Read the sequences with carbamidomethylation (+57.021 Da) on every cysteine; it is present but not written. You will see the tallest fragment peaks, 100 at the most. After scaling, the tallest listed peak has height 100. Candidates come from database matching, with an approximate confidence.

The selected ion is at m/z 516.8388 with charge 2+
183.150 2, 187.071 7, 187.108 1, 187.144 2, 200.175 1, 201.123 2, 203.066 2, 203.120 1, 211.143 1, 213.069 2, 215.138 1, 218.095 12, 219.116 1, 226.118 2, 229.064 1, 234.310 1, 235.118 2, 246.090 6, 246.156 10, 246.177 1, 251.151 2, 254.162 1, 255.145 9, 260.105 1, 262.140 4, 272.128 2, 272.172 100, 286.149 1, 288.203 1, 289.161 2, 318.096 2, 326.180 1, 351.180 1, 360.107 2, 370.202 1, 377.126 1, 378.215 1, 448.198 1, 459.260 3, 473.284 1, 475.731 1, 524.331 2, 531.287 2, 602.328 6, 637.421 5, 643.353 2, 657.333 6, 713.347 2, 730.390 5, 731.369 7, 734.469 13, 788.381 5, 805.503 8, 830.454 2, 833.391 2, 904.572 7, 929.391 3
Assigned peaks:
288.203: y2
524.331: y4
734.469: y6
805.503: y7
904.572: y8
211.143: b2-NH3
200.175: a2
Putative peptide: KVAPIHVIR (prob. 90%)
Mods: none
Formula: C48H85N15O10
Calculated monoisotopic mass: 1031.6604 Da
Backbone bonds with an ion: 5 of 8
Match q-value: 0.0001
Neutral mass: 1031.663 Da
Order not fixed by the main ion series: P4-I5, H6-V7, I8-R9

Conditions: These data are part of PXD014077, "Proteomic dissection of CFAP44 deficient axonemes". The material is from Leishmania mexicana MHOM/GT/2001/U1103. Experimental condition: strain: MHOM/GT/2001/U1103 Cas9 T7; material: flagellar skeletons (axonemes) of promastigotes; genotype: parental (Cas9 T7); extract: detergent- and salt-insoluble flagellar skeleton fraction. Peptides were produced with trypsin as the protease. Instrument: Q Exactive (fragmentation by HCD).